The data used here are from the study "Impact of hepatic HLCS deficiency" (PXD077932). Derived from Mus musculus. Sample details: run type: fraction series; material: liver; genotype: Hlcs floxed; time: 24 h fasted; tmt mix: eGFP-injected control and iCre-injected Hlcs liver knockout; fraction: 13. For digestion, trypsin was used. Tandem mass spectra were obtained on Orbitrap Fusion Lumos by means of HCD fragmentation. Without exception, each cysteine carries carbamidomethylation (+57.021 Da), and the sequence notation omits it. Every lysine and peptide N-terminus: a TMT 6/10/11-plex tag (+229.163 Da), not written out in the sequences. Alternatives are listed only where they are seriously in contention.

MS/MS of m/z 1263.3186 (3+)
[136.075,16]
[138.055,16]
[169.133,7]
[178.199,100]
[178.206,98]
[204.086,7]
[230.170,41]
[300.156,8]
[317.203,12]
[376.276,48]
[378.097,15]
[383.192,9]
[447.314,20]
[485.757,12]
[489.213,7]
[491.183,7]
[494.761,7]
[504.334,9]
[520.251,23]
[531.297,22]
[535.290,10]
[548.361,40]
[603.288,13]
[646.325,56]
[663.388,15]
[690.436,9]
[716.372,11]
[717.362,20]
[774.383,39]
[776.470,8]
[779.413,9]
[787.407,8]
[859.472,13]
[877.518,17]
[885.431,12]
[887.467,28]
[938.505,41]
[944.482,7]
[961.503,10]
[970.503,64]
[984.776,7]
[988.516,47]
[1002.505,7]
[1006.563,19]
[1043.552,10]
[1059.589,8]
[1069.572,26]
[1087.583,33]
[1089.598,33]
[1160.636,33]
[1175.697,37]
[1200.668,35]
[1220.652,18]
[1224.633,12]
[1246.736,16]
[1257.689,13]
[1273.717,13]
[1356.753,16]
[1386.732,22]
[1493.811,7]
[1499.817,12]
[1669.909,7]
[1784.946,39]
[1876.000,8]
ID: SVDDAGITVIGELGLDPGLDHM(ox)LAM(ox)ETIDTAK
Est. probability: 99%
Modified residues: oxidation on M22 and oxidation on M25; Elemental formula: C157[13C]8H273N37[15N]2O57S2; Calculated monoisotopic mass: 3786.9313 Da; Mass error: +0.7 ppm; Bonds covered: 22 of 31; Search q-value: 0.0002; From protein: Alpha-aminoadipic semialdehyde synthase, mitochondrial (Aass, Q99K67); Taxon: Mus musculus; Neutral mass: 3786.934 Da; Stretches of unproven order: V2-D3, G14-L15, P17-L23, A24-M25
Fragment annotation: 230.170 cleaved tag, 300.156 internal-IGE, 317.203 b1, 376.276 y1, 383.192 internal-GLDP, 447.314 y2, 520.251 internal-PGLDH, 531.297 b3, 548.361 y3, 646.325 b4, 663.388 y4, 717.362 b5, 774.383 b6, 776.470 y5, 859.472 a7, 877.518 y6, 887.467 b7, 970.503 b8-H2O, 988.516 b8, 1002.505 y16++, 1006.563 y7, 1059.589 a9, 1069.572 b9-H2O, 1087.583 b9, 1089.598 y8-CH4SO, 1160.636 y9-CH4SO, 1200.668 b10, 1224.633 y9, 1257.689 b11, 1273.717 y10-CH4SO, 1386.732 b12, 1499.817 b13, 1669.909 b15, 1784.946 b16